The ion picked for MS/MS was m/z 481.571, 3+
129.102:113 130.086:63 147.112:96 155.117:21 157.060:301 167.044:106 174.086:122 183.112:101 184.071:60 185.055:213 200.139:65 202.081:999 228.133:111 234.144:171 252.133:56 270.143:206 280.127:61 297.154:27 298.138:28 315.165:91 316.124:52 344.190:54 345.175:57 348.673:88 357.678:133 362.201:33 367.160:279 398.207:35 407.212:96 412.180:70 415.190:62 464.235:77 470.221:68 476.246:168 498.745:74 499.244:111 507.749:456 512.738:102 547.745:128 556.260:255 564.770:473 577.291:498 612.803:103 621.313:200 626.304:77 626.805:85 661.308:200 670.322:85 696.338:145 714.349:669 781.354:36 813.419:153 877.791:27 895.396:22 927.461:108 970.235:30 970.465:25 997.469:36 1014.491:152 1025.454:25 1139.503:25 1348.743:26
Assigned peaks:
147.112 y1 +K
234.144 y2 +S
362.201 y3 +Q
476.246 y4 +N
577.291 y5 +T
714.349 y6 +H
357.678 y6^2+
813.419 y7 +V
407.212 y7^2+
927.461 y8 +N
464.235 y8^2+
1014.491 y9 +S
507.749 y9^2+
564.770 y10^2+ +N
621.313 y11^2+ +L
202.081 b2 +SN
315.165 b3 +L
129.102 y1-H2O
130.086 y1-NH3
344.190 y3-H2O
345.175 y3-NH3
696.338 y6-H2O
348.673 y6-H2O^2+
398.207 y7-H2O^2+
997.469 y9-NH3
498.745 y9-H2O^2+
556.260 y10-NH3^2+
612.803 y11-NH3^2+
184.071 b2-H2O
185.055 b2-NH3
297.154 b3-H2O
298.138 b3-NH3
412.180 b4-NH3
174.086 a2
200.139 int NL-CO
228.133 int NL
316.124 int NSN
415.190 int NSNV
Proposed peptide: SNLNSNVHTNQSK
Confidence in the match: 99%
Formula: C57H95N21O23
Bonds covered: 11 of 12
Measured neutral mass: 1441.691 Da
Order taken from the database: S1-N2

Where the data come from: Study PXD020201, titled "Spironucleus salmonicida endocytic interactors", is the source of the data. The analysed material came from Spironucleus salmonicida. Native anti-HA co-immunoprecipitation from wild-type and HA-CHC transgenic S. salmonicida trophozoites without cross-linking; SDS-PAGE, Instant blue staining, in-gel trypsin digestion; label-free LC-MS/MS on Orbitrap Fusion Lumos; Scaffold spectral-count filtering. Recorded for this sample: extract: native anti-HA co-immunoprecipitation eluate. The protease used was trypsin. Measurements were performed with Orbitrap Fusion Lumos as the instrument.